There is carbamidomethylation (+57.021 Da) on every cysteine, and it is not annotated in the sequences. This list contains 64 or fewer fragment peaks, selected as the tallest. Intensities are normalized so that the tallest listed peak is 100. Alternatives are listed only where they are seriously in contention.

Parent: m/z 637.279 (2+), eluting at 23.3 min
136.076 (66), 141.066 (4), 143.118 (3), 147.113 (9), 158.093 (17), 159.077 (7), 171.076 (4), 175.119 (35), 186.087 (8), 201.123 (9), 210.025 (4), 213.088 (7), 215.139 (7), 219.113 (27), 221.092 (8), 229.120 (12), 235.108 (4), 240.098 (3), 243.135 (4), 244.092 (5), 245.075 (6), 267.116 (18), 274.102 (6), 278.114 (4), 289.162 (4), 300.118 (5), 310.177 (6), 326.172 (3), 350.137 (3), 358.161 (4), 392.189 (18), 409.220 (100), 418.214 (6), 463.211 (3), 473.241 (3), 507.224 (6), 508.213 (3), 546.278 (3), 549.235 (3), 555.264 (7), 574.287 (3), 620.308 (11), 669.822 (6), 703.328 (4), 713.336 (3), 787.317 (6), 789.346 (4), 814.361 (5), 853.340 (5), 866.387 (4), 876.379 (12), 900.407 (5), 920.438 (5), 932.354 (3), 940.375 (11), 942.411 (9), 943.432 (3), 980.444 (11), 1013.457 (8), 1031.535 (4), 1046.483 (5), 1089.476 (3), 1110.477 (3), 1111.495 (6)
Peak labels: 136.076 [Y immonium], 158.093 [y1-NH3+], 175.119 [y1+], 221.092 [b2+], 418.214 [y3+], 546.278 [y4+], 789.346 [y6-CH4SO+], 853.340 [y6+], 876.379 [y7-CH4SO+], 940.375 [y7+], 1046.483 [y9-CH4SO+], 1110.477 [y9+]
Putative IDs:
#1 YGLSCM[+15.9949]QGWR 99%
Modified residues: oxidation on M6 | Formula: C54H80N16O16S2 | Monoisotopic mass: 1272.5380 Da | Explained intensity: 30% | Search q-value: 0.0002 | Observed mass: 1272.543 Da

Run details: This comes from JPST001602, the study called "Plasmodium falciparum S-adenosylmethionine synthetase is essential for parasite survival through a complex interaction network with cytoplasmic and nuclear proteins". Sample details: organism: Plasmodium falciparum; strain: NF54; extract: streptavidin pull-down of biotinylated proteins; method: nanoLC-MS/MS Orbitrap Exploris 480 DDA positive mode. Proteins were digested with trypsin. Spectra were acquired by HCD fragmentation.